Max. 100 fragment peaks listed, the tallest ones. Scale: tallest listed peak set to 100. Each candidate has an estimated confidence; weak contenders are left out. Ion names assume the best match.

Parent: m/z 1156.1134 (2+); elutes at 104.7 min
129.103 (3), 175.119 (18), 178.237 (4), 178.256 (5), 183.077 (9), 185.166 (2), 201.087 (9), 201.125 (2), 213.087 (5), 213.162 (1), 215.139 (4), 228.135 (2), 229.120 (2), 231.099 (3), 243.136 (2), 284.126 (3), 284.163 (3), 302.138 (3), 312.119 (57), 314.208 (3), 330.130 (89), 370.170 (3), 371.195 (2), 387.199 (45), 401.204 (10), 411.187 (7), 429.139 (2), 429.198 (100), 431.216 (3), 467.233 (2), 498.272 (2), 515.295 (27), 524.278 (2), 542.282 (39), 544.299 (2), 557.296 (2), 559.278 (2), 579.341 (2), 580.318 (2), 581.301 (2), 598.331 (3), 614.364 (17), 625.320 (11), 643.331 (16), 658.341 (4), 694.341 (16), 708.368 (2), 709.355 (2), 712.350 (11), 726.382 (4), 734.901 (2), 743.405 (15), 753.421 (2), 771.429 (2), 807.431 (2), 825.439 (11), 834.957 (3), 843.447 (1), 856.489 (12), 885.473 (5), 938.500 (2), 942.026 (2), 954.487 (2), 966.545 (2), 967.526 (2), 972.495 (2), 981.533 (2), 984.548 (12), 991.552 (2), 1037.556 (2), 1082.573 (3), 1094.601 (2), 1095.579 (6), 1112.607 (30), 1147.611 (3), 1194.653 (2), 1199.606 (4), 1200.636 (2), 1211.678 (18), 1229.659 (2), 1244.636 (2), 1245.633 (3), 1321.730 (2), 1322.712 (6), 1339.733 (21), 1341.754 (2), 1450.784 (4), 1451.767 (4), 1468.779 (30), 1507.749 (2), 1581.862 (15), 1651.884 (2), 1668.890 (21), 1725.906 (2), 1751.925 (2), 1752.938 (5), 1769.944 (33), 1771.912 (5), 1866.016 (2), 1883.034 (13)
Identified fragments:
y1 +R: 175.119
y3 +PD: 387.199
y4 +K: 515.295
y5 +V: 614.364
y6 +E: 743.405
y7 +L: 856.489
y8 +Q: 984.548
y9 +Q: 1112.607
y10 +V: 1211.678
y11 +Q: 1339.733
y12 +E: 1468.779
y13 +L: 1581.862
y14 +S: 1668.890
y14^2: 834.957
y15 +T: 1769.944
y15^2: 885.473
y16 +I: 1883.034
y17^2 +V: 991.552
b2 +(ac)-GT: 201.087
b3 +E: 330.130
b4 +V: 429.198
b5 +I: 542.282
b6 +T: 643.331
b8 +SL: 843.447
b9 +E: 972.495
b11 +QV: 1199.606
y3-NH3: 370.170
y4-NH3: 498.272
y6-NH3: 726.382
y8-H2O: 966.545
y8-NH3: 967.526
y9-H2O: 1094.601
y9-NH3: 1095.579
y10-NH3: 1194.653
y11-H2O: 1321.730
y11-NH3: 1322.712
y15-H2O: 1751.925
b2-H2O: 183.077
b3-H2O: 312.119
b4-H2O: 411.187
b5-H2O: 524.278
b6-H2O: 625.320
b7-H2O: 712.350
b8-H2O: 825.439
b9-H2O: 954.487
a3: 302.138
a4: 401.204
internal VI-CO: 185.166
internal SL: 201.125
internal PD: 213.087
internal VI: 213.162
internal IT: 215.139
internal QV: 228.135
internal EV: 229.120
internal TE: 231.099
internal LE: 243.136
internal VIT: 314.208
internal LEQ: 371.195
internal TSLE: 431.216
Potential peptides: {"(ac)-GTEVITSLEQVQQLEVKPDR": "confident"}
Elemental formula: C99H167N27O36

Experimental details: Taxon: Moorella thermoacetica ATCC 39073. The sample: strain: ATCC 39073. The proteins had been digested by trypsin. Tandem mass spectra were obtained on Orbitrap Fusion Lumos by means of HCD fragmentation.